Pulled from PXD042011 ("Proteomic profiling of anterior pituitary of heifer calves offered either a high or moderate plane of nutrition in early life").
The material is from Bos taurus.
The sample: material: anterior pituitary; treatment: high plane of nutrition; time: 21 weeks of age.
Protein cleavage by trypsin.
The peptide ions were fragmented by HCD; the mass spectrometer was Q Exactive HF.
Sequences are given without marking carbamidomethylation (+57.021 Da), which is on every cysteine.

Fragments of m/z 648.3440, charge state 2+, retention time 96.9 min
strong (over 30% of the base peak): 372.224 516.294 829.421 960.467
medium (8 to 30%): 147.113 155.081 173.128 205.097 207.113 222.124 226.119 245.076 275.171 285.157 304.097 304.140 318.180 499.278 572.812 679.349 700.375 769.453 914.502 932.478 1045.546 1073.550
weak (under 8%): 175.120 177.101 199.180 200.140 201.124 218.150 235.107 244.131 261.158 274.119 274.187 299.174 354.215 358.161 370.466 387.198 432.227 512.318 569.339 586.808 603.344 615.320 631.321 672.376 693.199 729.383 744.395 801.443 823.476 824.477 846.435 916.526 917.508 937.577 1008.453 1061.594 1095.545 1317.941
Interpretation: FSFGLLDPPFR
Assignment confidence: firm
Alternative assignments: n/a
Modifications: none | Calculated mass: 1294.6710 Da | Matched intensity: 19% | Bond coverage: 6 of 10 | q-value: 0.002 | From protein: Structural maintenance of chromosomes flexible hinge domain-containing protein 1 (SMCHD1, A0AAA9RTW0) | Organism: Bos taurus | Observed mass: 1294.673 Da
Peak assignments: 175.12 (y1), 207.11 (a2), 235.11 (b2), 516.29 (y4), 631.32 (y5), 744.40 (y6), 914.50 (y8), 1061.59 (y9)